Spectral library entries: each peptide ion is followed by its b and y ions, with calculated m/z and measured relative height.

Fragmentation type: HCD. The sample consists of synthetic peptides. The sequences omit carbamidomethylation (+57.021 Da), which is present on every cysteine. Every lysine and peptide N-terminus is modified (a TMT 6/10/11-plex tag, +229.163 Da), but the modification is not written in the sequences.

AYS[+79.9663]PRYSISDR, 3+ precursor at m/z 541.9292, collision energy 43
- productMz 175.119, int 100, id y(1)
- productMz 290.146, int 3, id y(2)
- productMz 301.207, int 31, id b(1)
- productMz 377.178, int 9, id y(3)
- productMz 464.271, int 13, id b(2)
- productMz 490.262, int 8, id y(4)
- productMz 497.259, int 52, id y(8)++
- productMz 577.294, int 22, id y(5)
- productMz 740.357, int 25, id y(6)

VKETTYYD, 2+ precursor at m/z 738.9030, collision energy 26
- productMz 297.108, int 7, id y(2)
- productMz 329.239, int 6, id b(1)
- productMz 458.797, int 10, id b(4)++
- productMz 460.171, int 2, id y(3)
- productMz 509.321, int 26, id b(5)++
- productMz 590.853, int 82, id b(6)++
- productMz 672.384, int 100, id b(7)++
- productMz 686.497, int 2, id b(2)
- productMz 815.539, int 2, id b(3)
- productMz 916.587, int 2, id b(4)
- productMz 1017.634, int 5, id b(5)
- productMz 1148.567, int 7, id y(7)
- productMz 1180.698, int 5, id b(6)

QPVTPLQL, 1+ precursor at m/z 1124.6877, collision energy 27
- productMz 260.160, int 4, id y(2)
- productMz 358.229, int 52, id b(1)
- productMz 455.282, int 3, id b(2)
- productMz 470.297, int 27, id y(4)
- productMz 554.350, int 32, id b(3)
- productMz 571.345, int 10, id y(5)
- productMz 655.398, int 100, id b(4)
- productMz 767.466, int 50, id y(7)
- productMz 865.534, int 14, id b(6)
- productMz 993.593, int 20, id b(7)

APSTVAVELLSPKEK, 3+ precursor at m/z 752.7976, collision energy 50
- productMz 301.207, int 100, id b(1)
- productMz 376.276, int 33, id y(1)
- productMz 398.260, int 7, id b(2)
- productMz 480.318, int 7, id y(4)++
- productMz 485.292, int 20, id b(3)
- productMz 505.318, int 20, id y(2)
- productMz 523.834, int 3, id y(5)++
- productMz 586.340, int 96, id b(4)
- productMz 685.408, int 65, id b(5)
- productMz 756.445, int 81, id b(6)
- productMz 786.492, int 1, id y(10)++
- productMz 855.514, int 21, id b(7)
- productMz 862.576, int 5, id y(3)
- productMz 959.629, int 21, id y(4)
- productMz 984.556, int 20, id b(8)
- productMz 1046.661, int 9, id y(5)
- productMz 1097.640, int 3, id b(9)
- productMz 1159.745, int 3, id y(6)

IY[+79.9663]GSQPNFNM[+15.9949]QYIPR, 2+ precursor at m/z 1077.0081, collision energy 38
- productMz 175.119, int 39, id y(1)
- productMz 272.172, int 100, id y(2)
- productMz 343.254, int 97, id b(1)
- productMz 385.256, int 23, id y(3)
- productMz 548.319, int 24, id y(4)
- productMz 586.284, int 39, id b(2)
- productMz 643.305, int 18, id b(3)
- productMz 676.378, int 21, id y(5)
- productMz 712.343, int 17, id y(11)++
- productMz 730.337, int 19, id b(4)
- productMz 858.396, int 73, id b(5)
- productMz 1069.492, int 20, id b(7)
- productMz 1216.560, int 11, id b(8)

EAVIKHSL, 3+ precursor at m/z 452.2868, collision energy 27
- productMz 110.071, int 18, id immonium H
- productMz 132.102, int 2, id y(1)
- productMz 219.134, int 11, id y(2)
- productMz 356.193, int 11, id y(3)
- productMz 359.213, int 1, id b(1)
- productMz 413.771, int 2, id y(5)++
- productMz 430.250, int 4, id b(2)
- productMz 500.334, int 100, id b(5)++
- productMz 529.318, int 12, id b(3)
- productMz 568.863, int 26, id b(6)++
- productMz 642.402, int 3, id b(4)
- productMz 713.451, int 4, id y(4)

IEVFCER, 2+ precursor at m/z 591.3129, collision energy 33
- productMz 175.119, int 100, id y(1)
- productMz 304.162, int 10, id y(2)
- productMz 343.254, int 44, id b(1)
- productMz 464.192, int 6, id y(3)
- productMz 472.297, int 77, id b(2)
- productMz 571.365, int 76, id b(3)
- productMz 611.261, int 17, id y(4)
- productMz 710.329, int 53, id y(5)
- productMz 718.434, int 79, id b(4)
- productMz 839.372, int 68, id y(6)
- productMz 878.464, int 30, id b(5)
- productMz 1007.507, int 48, id b(6)

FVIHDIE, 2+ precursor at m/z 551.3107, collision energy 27
- productMz 148.060, int 2, id y(1)
- productMz 261.145, int 4, id y(2)
- productMz 363.729, int 11, id b(4)++
- productMz 376.171, int 1, id y(3)
- productMz 421.242, int 100, id b(5)++
- productMz 476.307, int 4, id b(2)
- productMz 477.784, int 31, id b(6)++
- productMz 513.230, int 4, id y(4)
- productMz 589.391, int 13, id b(3)
- productMz 726.450, int 6, id b(4)
- productMz 841.477, int 5, id b(5)

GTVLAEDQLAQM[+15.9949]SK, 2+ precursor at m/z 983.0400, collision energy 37
- productMz 287.192, int 22, id b(1)
- productMz 376.276, int 49, id y(1)
- productMz 388.239, int 71, id b(2)
- productMz 463.308, int 48, id y(2)
- productMz 487.308, int 100, id b(3)
- productMz 600.392, int 90, id b(4)
- productMz 610.343, int 7, id y(3)
- productMz 671.429, int 50, id b(5)
- productMz 738.402, int 6, id y(4)
- productMz 800.472, int 33, id b(6)
- productMz 809.439, int 7, id y(5)
- productMz 915.498, int 80, id b(7)
- productMz 922.523, int 3, id y(6)
- productMz 1043.557, int 43, id b(8)
- productMz 1050.582, int 3, id y(7)
- productMz 1156.641, int 27, id b(9)
- productMz 1165.608, int 2, id y(8)
- productMz 1227.678, int 22, id b(10)
- productMz 1294.651, int 1, id y(9)
- productMz 1355.737, int 10, id b(11)
- productMz 1365.688, int 2, id y(10)
- productMz 1478.772, int 1, id y(11)

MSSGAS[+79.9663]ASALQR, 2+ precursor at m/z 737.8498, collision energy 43
- productMz 175.119, int 100, id y(1)
- productMz 303.178, int 11, id y(2)
- productMz 361.211, int 35, id b(1)
- productMz 416.262, int 8, id y(3)
- productMz 448.243, int 17, id b(2)
- productMz 487.299, int 8, id y(4)
- productMz 514.232, int 4, id y(10)++
- productMz 535.275, int 14, id b(3)
- productMz 574.331, int 6, id y(5)
- productMz 592.296, int 26, id b(4)
- productMz 645.368, int 13, id y(6)
- productMz 663.333, int 19, id b(5)

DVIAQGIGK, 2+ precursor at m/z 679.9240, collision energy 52
- productMz 345.197, int 100, id b(1)
- productMz 376.276, int 5, id y(1)
- productMz 433.297, int 12, id y(2)
- productMz 444.266, int 40, id b(2)
- productMz 546.381, int 2, id y(3)
- productMz 557.350, int 17, id b(3)
- productMz 603.403, int 5, id y(4)
- productMz 628.387, int 6, id b(4)
- productMz 756.445, int 3, id b(5)
- productMz 802.498, int 1, id y(6)
- productMz 813.467, int 2, id b(6)

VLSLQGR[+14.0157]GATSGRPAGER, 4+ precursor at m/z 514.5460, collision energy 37
- productMz 175.119, int 53, id y(1)
- productMz 265.140, int 28, id y(5)++
- productMz 304.162, int 2, id y(2)
- productMz 329.239, int 19, id b(1)
- productMz 343.191, int 1, id y(6)++
- productMz 361.183, int 11, id y(3)
- productMz 371.701, int 3, id y(7)++
- productMz 415.217, int 4, id y(8)++
- productMz 429.229, int 3, id y(13)+++
- productMz 432.220, int 14, id y(4)
- productMz 442.323, int 14, id b(2)
- productMz 465.741, int 7, id y(9)++
- productMz 499.321, int 7, id b(7)++
- productMz 501.260, int 8, id y(10)++
- productMz 509.637, int 84, id b(13)+++
- productMz 529.273, int 100, id y(5)
- productMz 529.355, int 46, id b(3)
- productMz 529.771, int 57, id y(11)++
- productMz 538.620, int 8, id y(16)+++
- productMz 563.351, int 5, id b(9)++
- productMz 565.667, int 4, id b(15)+++
- productMz 576.315, int 23, id y(17)+++
- productMz 584.674, int 8, id b(16)+++
- productMz 613.875, int 10, id b(10)++
- productMz 627.688, int 41, id b(17)+++
- productMz 642.439, int 17, id b(4)
- productMz 657.391, int 8, id b(11)++
- productMz 685.901, int 15, id b(12)++
- productMz 763.911, int 1, id y(15)++
- productMz 770.497, int 5, id b(5)
- productMz 827.519, int 4, id b(6)
- productMz 863.969, int 3, id y(17)++

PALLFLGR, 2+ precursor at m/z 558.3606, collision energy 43
- productMz 175.119, int 72, id y(1)
- productMz 232.140, int 15, id y(2)
- productMz 327.223, int 6, id b(1)
- productMz 345.224, int 13, id y(3)
- productMz 398.260, int 48, id b(2)
- productMz 492.293, int 16, id y(4)
- productMz 511.344, int 93, id b(3)
- productMz 605.377, int 15, id y(5)
- productMz 624.428, int 100, id b(4)
- productMz 718.461, int 13, id y(6)
- productMz 771.497, int 43, id b(5)
- productMz 789.498, int 14, id y(7)
- productMz 884.581, int 5, id b(6)

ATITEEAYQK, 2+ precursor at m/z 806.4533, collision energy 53
- productMz 301.207, int 100, id b(1)
- productMz 376.276, int 16, id y(1)
- productMz 402.255, int 69, id b(2)
- productMz 504.334, int 5, id y(2)
- productMz 515.339, int 17, id b(3)
- productMz 616.387, int 11, id b(4)
- productMz 667.398, int 2, id y(3)
- productMz 745.429, int 11, id b(5)
- productMz 874.472, int 6, id b(6)